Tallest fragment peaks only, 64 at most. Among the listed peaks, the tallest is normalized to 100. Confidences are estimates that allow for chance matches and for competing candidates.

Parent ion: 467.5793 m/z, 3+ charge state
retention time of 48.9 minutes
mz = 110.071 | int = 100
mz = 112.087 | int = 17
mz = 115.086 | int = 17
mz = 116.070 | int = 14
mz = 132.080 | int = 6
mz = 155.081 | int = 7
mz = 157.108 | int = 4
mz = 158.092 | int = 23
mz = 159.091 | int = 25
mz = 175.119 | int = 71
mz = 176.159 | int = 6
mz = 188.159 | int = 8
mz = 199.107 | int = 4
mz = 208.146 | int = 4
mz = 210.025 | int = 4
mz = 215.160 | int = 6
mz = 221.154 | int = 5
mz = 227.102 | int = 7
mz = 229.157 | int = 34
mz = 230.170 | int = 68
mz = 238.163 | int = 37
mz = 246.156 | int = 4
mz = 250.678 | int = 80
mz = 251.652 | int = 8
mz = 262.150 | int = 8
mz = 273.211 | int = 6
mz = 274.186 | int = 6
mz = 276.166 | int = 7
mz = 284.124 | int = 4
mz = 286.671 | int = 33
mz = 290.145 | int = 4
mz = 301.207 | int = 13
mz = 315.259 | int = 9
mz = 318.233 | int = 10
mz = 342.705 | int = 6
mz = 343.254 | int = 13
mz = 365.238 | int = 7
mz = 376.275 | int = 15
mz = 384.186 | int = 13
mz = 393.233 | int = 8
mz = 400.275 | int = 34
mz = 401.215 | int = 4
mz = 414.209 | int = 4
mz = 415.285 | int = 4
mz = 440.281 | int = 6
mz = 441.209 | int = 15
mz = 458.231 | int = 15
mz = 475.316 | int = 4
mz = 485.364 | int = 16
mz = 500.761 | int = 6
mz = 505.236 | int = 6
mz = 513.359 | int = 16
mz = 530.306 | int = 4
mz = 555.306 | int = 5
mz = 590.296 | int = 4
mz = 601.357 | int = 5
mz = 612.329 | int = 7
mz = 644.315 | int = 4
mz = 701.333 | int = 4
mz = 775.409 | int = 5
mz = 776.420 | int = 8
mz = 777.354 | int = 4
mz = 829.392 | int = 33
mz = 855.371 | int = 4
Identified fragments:
imm R-NH3: 112.087
y1-H2O: 157.108
y1-NH3: 158.092
imm W: 159.091
y1: 175.119
b2^2: 229.157
whole tag: 230.170
a1: 273.211
internal GPE: 284.124
b3^2: 286.671
b1: 301.207
y3-NH3: 384.186
y3: 401.215
b2-NH3: 440.281
y4-NH3: 441.209
y4: 458.231
b8^2: 500.761
b3-NH3: 555.306
b4-NH3: 612.329
y5: 644.315
y6: 701.333
y8: 829.392
Best candidate: [TMT6plex]-ARN[Deamidated]GAGWGPER
Posterior probability: 99%
Chemical formula: C57[13C]4H94N19[15N]O18 | Bonds covered: 8 of 10 | Protein match: Integrin beta-4 (ITGB4, P16144) | Residues: 1300-1310 | Observed mass: 1399.716 Da

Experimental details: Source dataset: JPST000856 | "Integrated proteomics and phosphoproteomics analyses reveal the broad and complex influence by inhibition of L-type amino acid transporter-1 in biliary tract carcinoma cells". Sample organism: Homo sapiens. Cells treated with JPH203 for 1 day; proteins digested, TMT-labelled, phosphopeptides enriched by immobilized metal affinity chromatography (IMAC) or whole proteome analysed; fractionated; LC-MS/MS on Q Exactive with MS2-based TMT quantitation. Conditions of this sample: strain: KKU-213; material: biliary tract cancer cells; extract: whole proteome. enzyme=trypsin. The peptides were measured on Q Exactive.